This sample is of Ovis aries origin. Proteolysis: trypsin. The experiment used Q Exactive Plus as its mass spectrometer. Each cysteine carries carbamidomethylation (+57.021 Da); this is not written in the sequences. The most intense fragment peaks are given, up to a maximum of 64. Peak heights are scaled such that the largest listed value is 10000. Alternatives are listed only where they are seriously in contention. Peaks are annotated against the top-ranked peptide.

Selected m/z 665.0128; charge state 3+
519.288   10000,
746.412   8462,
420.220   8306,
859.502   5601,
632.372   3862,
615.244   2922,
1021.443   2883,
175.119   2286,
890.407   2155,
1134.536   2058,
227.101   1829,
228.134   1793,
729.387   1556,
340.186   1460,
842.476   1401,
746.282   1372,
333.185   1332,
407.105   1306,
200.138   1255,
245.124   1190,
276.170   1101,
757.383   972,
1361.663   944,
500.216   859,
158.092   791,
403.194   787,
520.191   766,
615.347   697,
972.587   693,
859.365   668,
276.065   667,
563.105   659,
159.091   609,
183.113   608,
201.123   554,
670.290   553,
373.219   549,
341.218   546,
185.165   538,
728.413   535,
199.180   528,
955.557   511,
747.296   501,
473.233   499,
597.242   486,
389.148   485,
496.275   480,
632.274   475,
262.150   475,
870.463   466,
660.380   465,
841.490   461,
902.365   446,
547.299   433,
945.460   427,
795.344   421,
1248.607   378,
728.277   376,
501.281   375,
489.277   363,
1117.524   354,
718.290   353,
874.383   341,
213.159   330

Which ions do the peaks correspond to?
175.119 y1+; 262.150 y2+; 333.185 y3+; 420.220 y4+; 519.288 y5+; 632.372 y6+; 746.412 y7+; 859.502 y8+; 972.587 y9+; 276.170 b2+; 373.219 b3+; 615.347 b5+; 890.407 b7+; 1021.443 b8+; 1134.536 b9+; 1361.663 b11+; 158.092 y1-NH3+; 245.124 y2-NH3+; 403.194 y4-NH3+; 501.281 y5-H2O+; 728.413 y7-H2O+; 729.387 y7-NH3+; 841.490 y8-H2O+; 842.476 y8-NH3+; 955.557 y9-NH3+; 757.383 b6-H2O+; 1117.524 b9-NH3+; 185.165 int. LV-CO; 200.138 int. LN-CO; 213.159 int. LV; 227.101 int. PE; 228.134 int. LN; 276.065 int. CD; 340.186 int. PEI; 341.218 int. ILN; 389.148 int. ICD; 407.105 int. CDM; 500.216 int. PEIC; 520.191 int. ICDM; 615.244 int. PEICD; 746.282 int. PEICDM

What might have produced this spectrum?
FKPEICDMILNLVSASR - 99%

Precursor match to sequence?
The error is -0.3 ppm, given a calculated m/z of 665.0130.

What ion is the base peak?
Assignment for m/z 519.288: y5+, i.e. the last 5 residues (VSASR), charge 1+.

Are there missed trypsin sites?
Zero missed sites.